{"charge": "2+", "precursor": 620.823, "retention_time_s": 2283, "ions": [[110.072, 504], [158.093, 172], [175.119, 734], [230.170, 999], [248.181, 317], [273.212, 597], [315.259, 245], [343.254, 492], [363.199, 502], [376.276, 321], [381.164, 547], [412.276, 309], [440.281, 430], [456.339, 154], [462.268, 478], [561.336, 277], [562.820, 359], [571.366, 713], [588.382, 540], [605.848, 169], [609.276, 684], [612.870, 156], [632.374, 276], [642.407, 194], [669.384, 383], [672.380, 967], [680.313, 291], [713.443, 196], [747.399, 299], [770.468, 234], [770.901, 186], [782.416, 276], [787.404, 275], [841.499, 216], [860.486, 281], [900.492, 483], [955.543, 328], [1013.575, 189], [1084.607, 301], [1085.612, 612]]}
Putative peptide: [+229.1629]-C[+47.9847]LDAVVSTR (90%)
Modifications: a TMT 6/10/11-plex tag on the N-terminus and trioxidation on C1
Molecular formula: C47[13C]4H90N13[15N]O19S
Explained intensity: 35%
Protein: Cullin-associated NEDD8-dissociated protein 1 (Cand1, P97536)
Order not shown by the fragments: S7-T8
Peaks accounted for: y1-NH3 158.093, y1 175.119, whole tag 230.170, y3 363.199, b1 381.164, y4 462.268, y5 561.336, b3 609.276, y6 632.374, b4 680.313, y7 747.399, y8 860.486

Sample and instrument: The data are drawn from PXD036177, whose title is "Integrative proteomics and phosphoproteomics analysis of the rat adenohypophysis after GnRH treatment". Species: Rattus norvegicus. The sample: material: adenohypophysis; multiplexed conditions: negative control and GnRH (gonadorelin) treated. Cleaved with trypsin. The measurements used Q Exactive HF as the mass spectrometer and HCD for fragmentation.